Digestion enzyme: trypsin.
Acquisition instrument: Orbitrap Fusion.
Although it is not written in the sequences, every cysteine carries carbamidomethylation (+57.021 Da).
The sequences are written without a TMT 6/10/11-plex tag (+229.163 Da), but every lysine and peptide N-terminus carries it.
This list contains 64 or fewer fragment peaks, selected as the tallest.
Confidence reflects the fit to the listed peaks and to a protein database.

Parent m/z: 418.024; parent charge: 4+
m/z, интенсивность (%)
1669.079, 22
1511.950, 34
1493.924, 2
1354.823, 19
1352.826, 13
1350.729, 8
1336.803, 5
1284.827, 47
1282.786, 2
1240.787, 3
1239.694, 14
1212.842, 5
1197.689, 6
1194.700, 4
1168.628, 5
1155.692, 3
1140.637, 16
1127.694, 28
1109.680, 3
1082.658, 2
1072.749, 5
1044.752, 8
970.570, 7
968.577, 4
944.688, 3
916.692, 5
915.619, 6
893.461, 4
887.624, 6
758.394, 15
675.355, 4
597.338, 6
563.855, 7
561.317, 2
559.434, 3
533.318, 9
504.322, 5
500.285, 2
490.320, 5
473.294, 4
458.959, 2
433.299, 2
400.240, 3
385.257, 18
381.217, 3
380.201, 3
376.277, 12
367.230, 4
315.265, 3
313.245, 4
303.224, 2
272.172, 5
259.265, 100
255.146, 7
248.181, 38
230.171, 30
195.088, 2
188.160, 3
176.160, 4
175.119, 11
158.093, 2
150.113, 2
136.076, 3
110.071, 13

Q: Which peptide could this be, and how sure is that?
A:
1. KKQPDLPR 0.99

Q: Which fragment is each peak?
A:
158.093 y1-17
175.119 y1
230.171 cleaved tag
255.146 y2-17
272.172 y2
385.257 y3
500.285 y4
533.318 y7-17(2+)
559.434 a1
597.338 y5
916.692 a2
944.688 b2
1044.752 a3
1072.749 b3
1082.658 y7
1284.827 b5
1669.079 precursor

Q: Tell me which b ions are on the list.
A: b2, b3 and b5.

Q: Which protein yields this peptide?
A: Branched-chain amino acid permease BcaP (bcaP, O07576), residues 402 to 409.